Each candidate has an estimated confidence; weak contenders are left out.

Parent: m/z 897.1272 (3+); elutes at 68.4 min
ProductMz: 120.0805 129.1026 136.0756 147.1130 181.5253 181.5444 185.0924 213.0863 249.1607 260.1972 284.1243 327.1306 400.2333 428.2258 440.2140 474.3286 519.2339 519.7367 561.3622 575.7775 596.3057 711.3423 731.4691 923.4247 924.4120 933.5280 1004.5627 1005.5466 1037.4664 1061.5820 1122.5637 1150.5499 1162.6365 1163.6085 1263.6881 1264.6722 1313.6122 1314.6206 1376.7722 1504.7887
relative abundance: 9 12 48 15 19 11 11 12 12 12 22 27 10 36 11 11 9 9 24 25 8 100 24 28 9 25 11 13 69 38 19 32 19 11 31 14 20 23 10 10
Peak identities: 147.1130 -> y1 +K, 260.1972 -> y2 +L, 474.3286 -> y4 +TI, 561.3622 -> y5 +S, 731.4691 -> y7 +GI, 933.5280 -> y9 +SD, 1004.5627 -> y10 +A, 1061.5820 -> y11 +G, 1162.6365 -> y12 +T, 1263.6881 -> y13 +T, 1376.7722 -> y14 +L, 428.2258 -> b4, 711.3423 -> b7 +PAD, 923.4247 -> b9 +PD, 1037.4664 -> b10 +N, 519.2339 -> b10++, 1150.5499 -> b11 +I, 575.7775 -> b11++, 1313.6122 -> b12 +Y, 129.1026 -> y1-H2O, 1122.5637 -> y22-H2O++, 400.2333 -> a4, 185.0924 -> int(DP-CO), 213.0863 -> int(DP), 284.1243 -> int(PAD), 327.1306 -> int(PDN), 440.2140 -> int(PDNI), 136.0756 -> Y immonium, 519.7367 -> b10++ isotope, 1314.6206 -> b12 isotope
Call: RDGVPADPDNIYLTTGASDGISTILK
Reliability: 99%
Competing matches: none found
PTMs: none
Calculated mass: 2688.3606 Da
Matched intensity: 86%
Bond coverage: 16 of 25
Protein: Alanine aminotransferase 2 (Gpt2, Q8BGT5)
Protein positions: 170-195
Organism: Mus musculus
Observed mass: 2688.360 Da
Order taken from the database: R1-V4, P5-D7, P8-D9, S18-D19, G20-I21, T23-I24

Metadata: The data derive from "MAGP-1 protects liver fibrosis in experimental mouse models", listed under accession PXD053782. Source species: Mus musculus. Sample details: material: liver extracellular matrix scaffold; genotype: wild type (Mfap2+/+ littermate); treatment: carbon tetrachloride (CCl4) injection; time: 8 weeks of CCl4; extract: decellularized insoluble matrix, in-solution digest. Digest: trypsin. Instrument = LTQ Orbitrap Elite; fragmentation = HCD.